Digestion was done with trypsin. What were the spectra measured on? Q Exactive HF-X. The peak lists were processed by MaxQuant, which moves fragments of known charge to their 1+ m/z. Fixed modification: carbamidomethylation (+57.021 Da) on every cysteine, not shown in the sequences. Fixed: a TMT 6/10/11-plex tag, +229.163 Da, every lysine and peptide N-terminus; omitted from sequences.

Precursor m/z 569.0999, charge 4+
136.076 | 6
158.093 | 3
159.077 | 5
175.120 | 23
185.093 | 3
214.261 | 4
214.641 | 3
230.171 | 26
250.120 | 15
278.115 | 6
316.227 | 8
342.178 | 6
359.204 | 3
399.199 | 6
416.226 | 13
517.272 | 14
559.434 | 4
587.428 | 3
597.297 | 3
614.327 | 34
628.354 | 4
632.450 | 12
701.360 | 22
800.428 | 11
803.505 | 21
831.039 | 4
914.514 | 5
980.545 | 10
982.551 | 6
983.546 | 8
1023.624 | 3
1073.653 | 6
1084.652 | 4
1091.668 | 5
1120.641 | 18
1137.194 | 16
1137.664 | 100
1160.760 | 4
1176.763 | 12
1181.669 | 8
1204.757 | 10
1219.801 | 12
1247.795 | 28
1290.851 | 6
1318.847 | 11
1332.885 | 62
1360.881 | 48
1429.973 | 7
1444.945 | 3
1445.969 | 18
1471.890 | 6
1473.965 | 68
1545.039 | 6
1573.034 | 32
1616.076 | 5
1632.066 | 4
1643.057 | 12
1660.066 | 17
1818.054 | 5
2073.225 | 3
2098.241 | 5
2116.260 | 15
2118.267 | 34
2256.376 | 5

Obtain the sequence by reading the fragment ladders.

Precursor: m/z 569.0999; charge: 4+; neutral mass: 2272.370 Da.

y ladder, read from the C-terminal end, beginning with water plus a proton (19.018):
y1 175.120: +156.102 = R
y3 359.204: +184.084 = a gap that could be P + S
y4 416.226: +57.022 = G
y5 517.272: +101.046 = T
y6 614.327: +97.055 = P
y7 701.360: +87.033 = S
y8 800.428: +99.068 = V
Last y ion to whole peptide (MH+): 1472.95 = a gap (residues unknown)

b ions: N-terminus first, starting mass one proton (1.007):
b1 587.428: +586.421 = K(+229.16) with the terminal +229.16
b3 803.505: +216.077 = a gap that could be D + T, or E + S
b4 1160.760: +357.255 = K(+229.16)
b5 1247.795: +87.035 = S
b6 1360.881: +113.086 = L/I
b7 1473.965: +113.084 = L/I
b8 1573.034: +99.069 = V
b9 1660.066: +87.032 = S

What the steps support is K[216.077 Da]KSLLVSPTG[184.084 Da]R; they leave the rest open. Read L as L or I.

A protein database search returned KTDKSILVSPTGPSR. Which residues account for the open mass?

The gap of 216.077 is TD, calculated 216.075.
The gap of 184.084 is PS, calculated 184.085.
Its calculated mass is 2272.372 Da, and the precursor gives 2272.370.

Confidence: 0.99
Fragment matches: 158.093: y1-NH3, 159.077: int(TG), 175.120: y1, 185.093: int(SP), 230.171: tag ion, 342.178: y3-NH3, 359.204: y3, 399.199: y4-NH3, 416.226: y4, 517.272: y5, 559.434: a1, 587.428: b1, 597.297: y6-NH3, 614.327: y6, 701.360: y7, 800.428: y8, 803.505: b3, 1137.194: parent^2, 1160.760: b4, 1219.801: a5, 1247.795: b5, 1332.885: a6, 1360.881: b6, 1445.969: a7, 1473.965: b7, 1545.039: a8, 1573.034: b8, 1632.066: a9, 1660.066: b9